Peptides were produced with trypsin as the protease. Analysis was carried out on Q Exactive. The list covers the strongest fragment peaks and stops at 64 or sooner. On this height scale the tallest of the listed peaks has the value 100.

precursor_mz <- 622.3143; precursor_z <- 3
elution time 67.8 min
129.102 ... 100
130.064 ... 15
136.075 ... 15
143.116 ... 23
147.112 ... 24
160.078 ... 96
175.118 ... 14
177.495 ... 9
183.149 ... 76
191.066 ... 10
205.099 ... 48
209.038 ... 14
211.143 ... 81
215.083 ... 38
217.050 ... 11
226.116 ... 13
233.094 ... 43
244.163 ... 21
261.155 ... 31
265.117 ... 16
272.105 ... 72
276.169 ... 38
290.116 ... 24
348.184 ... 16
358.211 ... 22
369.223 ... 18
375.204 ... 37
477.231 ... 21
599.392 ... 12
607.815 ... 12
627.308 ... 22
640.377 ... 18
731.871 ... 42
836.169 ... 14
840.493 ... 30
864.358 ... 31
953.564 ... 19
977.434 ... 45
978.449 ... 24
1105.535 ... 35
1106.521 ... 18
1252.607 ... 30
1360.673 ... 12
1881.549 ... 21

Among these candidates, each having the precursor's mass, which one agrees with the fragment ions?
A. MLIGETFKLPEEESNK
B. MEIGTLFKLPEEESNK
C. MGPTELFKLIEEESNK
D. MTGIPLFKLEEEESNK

MTGIPLFKLEEEESNK, labeled D.

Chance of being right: 0.99
Peak labels:
* 147.112 = y1 +K
* 261.155 = y2 +N
* 348.184 = y3 +S
* 477.231 = y4 +E
* 864.358 = y7 +EEE
* 977.434 = y8 +L
* 1105.535 = y9 +K
* 1252.607 = y10 +F
* 731.871 = y12 2+ +PL
* 233.094 = b2 +MT
* 290.116 = b3 +G
* 129.102 = y1-H2O
* 215.083 = b2-H2O
* 272.105 = b3-H2O
* 205.099 = a2
* 358.211 = internal PLF
* 599.392 = internal PLFKL